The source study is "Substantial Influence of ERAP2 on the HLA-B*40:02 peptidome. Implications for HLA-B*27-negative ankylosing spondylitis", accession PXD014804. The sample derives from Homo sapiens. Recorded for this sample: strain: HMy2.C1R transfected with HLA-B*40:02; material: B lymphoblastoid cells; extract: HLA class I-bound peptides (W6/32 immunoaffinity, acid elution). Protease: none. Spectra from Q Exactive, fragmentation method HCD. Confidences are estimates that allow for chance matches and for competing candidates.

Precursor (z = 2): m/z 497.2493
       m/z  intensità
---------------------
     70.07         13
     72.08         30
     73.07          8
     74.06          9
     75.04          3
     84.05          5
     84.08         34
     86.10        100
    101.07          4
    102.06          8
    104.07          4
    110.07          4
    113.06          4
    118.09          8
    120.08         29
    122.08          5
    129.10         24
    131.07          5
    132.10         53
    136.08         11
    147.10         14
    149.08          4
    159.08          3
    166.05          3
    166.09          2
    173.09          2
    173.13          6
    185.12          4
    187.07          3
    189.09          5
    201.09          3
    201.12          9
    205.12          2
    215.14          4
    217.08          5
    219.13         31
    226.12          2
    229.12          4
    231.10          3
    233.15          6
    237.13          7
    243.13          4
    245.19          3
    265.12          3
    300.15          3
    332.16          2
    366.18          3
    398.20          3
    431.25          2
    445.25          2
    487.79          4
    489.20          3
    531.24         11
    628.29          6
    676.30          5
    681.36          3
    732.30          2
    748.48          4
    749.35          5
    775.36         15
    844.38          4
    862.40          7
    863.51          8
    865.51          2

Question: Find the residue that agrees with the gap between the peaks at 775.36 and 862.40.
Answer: The gap equals 87.04 and corresponds to serine (S), which has a residue mass of 87.03.

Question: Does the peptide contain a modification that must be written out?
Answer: None to report.

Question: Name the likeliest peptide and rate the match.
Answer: KEASDPFSL
Assignment confidence: 99%

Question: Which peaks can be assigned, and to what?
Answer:
86.10  imm(L/I)
132.10  y1
84.08  imm(K-NH3)
219.13  y2
120.08  imm(F)
775.36  b7
70.07  imm(P)
531.24  b5
201.12  y2-H2O
102.06  imm(E)
862.40  b8
628.29  b6
84.05  imm(E-H2O)
844.38  b8-H2O
159.08  internal AS
201.09  internal EA
398.20  b4-H2O
173.09  internal EA-CO
332.16  internal PFS

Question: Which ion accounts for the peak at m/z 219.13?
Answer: The m/z 219.13 peak is y2, meaning the last 2 residues (SL), charge 1+.

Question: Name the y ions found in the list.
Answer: y1 and y2.